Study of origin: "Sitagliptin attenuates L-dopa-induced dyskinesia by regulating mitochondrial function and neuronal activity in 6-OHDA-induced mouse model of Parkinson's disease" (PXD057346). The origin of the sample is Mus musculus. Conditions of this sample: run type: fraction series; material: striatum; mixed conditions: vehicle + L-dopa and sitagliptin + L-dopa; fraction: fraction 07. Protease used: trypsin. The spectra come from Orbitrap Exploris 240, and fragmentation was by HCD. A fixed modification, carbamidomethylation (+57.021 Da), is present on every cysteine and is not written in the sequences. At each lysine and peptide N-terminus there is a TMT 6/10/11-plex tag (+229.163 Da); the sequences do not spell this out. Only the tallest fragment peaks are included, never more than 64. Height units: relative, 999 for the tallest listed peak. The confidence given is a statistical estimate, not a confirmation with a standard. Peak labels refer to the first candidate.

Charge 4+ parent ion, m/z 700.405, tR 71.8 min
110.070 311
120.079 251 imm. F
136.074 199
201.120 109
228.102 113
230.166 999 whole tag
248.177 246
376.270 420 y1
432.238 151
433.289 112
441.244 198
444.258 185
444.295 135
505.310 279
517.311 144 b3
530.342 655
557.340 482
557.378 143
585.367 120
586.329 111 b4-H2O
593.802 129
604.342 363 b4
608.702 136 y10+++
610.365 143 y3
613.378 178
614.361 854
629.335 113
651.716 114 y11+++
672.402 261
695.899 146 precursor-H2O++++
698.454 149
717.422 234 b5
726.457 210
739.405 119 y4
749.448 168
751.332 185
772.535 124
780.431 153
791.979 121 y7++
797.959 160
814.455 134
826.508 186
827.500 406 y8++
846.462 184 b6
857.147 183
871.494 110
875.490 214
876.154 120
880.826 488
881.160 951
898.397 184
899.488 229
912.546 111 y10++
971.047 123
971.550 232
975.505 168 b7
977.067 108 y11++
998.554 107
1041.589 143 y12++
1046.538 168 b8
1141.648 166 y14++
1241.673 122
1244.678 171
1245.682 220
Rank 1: STVSIEEAVAKKEESFK (prob. 99%)
Formula: C114[13C]16H216N24[15N]4O38
Calculated monoisotopic mass: 2797.6249 Da
Matched intensity: 32%
Bond coverage: 11 of 16
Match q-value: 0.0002
Neutral mass: 2797.591 Da
Residues whose order the peaks leave open: S1-V3, K11-E13, S15-F16